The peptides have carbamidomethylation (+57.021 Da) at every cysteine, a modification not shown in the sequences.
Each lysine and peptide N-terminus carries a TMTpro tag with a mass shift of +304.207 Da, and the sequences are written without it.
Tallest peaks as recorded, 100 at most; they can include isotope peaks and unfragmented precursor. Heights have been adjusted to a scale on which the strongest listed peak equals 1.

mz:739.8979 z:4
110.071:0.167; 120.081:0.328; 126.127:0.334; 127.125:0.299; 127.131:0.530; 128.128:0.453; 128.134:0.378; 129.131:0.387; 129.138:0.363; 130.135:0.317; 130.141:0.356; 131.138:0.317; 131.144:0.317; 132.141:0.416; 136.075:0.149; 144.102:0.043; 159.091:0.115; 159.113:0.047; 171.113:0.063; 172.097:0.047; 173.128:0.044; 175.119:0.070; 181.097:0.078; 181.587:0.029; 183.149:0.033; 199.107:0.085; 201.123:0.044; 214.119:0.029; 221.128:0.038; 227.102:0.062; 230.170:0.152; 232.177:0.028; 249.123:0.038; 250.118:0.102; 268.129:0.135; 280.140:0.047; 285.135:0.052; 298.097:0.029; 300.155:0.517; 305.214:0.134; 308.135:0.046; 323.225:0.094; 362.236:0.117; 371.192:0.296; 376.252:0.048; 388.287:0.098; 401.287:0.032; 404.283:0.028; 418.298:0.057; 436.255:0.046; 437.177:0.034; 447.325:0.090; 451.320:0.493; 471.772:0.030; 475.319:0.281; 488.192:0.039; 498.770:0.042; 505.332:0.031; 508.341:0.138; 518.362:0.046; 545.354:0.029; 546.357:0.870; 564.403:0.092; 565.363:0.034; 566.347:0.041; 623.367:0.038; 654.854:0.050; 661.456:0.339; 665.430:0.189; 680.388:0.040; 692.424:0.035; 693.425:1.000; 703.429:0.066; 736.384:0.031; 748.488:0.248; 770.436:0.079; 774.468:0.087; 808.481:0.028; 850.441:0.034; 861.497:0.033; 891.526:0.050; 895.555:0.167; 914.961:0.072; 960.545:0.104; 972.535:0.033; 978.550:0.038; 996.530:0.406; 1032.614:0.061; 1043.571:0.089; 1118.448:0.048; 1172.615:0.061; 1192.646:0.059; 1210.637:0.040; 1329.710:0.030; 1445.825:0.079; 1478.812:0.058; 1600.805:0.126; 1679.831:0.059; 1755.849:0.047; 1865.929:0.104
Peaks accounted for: imm H (110.07), imm F (120.08), reporter ion (126.13), reporter ion (127.13), reporter ion (127.13), reporter ion (128.13), reporter ion (128.13), reporter ion (129.13), reporter ion (129.14), reporter ion (130.14), reporter ion (130.14), reporter ion (131.14), reporter ion (131.14), reporter ion (132.14), int PT-CO (171.11), int SI-CO (173.13), int PT-H2O (181.10), int PT (199.11), int SI (201.12), int VN (214.12), int HF (285.14), int CH (298.10), whole tag (305.21), b1 (362.24), a2 (447.33), y1 (451.32), b2 (475.32), int VNNC (488.19), a3 (518.36), b3 (546.36), y2 (564.40), y3 (661.46), a4 (665.43), b4 (693.43), y4 (748.49), b6 (891.53), y5 (895.56), b7-H2O (960.55), b7 (978.55), y6 (1032.61), y7 (1192.65), y11 (1679.83), y13 (1865.93)
Best match: GIAFPTSISVNNCVCHFSPLK
Confidence in the match: 0.99
Monoisotopic mass: 2955.5596 Da; Error: +1.0 ppm; Share of listed intensity explained: 69%; Cleavages seen: 15 of 20; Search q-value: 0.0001; From protein: Proliferation-associated protein 2G4 (Pa2g4, P50580); Precursor neutral mass: 2955.562 Da; Residues whose order the peaks leave open: P5-T6, S9-V10, N11-V14

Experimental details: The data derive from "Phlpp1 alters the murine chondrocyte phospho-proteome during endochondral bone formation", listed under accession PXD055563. The sample analysed here came from Mus musculus. Recorded for this sample: material: chondrocytes; extract: total protein (unenriched); fraction: 08. The peptides result from digestion with trypsin. Acquired on Orbitrap Fusion Lumos.